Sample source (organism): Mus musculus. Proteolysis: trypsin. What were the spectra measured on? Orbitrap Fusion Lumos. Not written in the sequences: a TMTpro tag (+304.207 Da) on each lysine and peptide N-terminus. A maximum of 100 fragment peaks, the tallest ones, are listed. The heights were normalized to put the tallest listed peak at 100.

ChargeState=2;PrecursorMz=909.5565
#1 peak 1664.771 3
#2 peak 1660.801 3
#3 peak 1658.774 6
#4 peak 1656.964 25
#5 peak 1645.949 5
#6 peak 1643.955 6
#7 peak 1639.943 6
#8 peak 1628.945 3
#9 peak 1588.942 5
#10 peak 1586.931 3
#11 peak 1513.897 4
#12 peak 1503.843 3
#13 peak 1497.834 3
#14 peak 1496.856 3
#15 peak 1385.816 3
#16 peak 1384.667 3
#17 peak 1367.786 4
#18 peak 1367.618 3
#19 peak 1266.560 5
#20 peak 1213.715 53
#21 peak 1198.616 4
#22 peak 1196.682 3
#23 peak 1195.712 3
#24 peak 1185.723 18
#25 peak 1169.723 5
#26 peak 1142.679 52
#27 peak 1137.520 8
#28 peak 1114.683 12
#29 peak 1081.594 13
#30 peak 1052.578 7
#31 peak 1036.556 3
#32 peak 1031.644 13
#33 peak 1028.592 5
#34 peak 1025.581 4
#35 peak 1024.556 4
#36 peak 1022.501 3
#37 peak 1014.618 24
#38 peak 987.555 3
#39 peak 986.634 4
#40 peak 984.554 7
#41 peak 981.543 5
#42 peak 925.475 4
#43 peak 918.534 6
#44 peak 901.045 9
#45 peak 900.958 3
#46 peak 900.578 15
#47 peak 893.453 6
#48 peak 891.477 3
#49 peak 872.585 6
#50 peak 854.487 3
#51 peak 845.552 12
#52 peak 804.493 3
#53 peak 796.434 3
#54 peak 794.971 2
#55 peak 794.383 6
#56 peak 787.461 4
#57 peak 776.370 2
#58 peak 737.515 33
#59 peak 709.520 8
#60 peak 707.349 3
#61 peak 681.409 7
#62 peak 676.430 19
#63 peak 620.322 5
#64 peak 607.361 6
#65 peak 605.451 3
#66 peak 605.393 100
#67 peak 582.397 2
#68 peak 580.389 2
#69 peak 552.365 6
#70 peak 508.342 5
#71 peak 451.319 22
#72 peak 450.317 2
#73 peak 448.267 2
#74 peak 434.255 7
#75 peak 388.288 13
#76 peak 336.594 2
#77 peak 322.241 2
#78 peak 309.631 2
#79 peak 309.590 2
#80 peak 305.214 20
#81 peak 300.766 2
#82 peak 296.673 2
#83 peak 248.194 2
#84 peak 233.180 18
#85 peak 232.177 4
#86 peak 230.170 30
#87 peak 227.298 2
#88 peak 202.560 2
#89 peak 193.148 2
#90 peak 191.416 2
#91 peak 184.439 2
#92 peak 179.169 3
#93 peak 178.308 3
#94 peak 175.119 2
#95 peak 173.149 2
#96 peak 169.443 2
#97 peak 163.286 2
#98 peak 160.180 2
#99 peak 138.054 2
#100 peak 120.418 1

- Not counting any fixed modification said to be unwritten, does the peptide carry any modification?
  No reportable modification.

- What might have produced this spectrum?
  KYNQAPGK
Conf.: 99%

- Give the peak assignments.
  y1 451.319, y2 508.342, y3 605.393, y4 676.430, y5 804.493, y6 918.534, y7 1081.594, b1 737.515, b2 900.578, b3 1014.618, b4 1142.679, b5 1213.715, b5++ 607.361, b7 1367.786, y5-NH3 787.461, b5-H2O 1195.712, b5-NH3 1196.682, a1 709.520, a2 872.585, a3 986.634, a4 1114.683, a5 1185.723, parent-NH3++ 901.045, intact tag 305.214

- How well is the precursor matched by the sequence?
  The m/z should be 909.5563 in theory, so the error is +0.2 ppm.

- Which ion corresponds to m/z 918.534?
  m/z 918.534 = y6; the last 6 residues (NQAPGK), charge 1+.

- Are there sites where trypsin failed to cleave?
  Yes, 1; the enzyme did not cut after K1.

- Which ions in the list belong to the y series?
  y1, y2, y3, y4, y5, y6 and y7.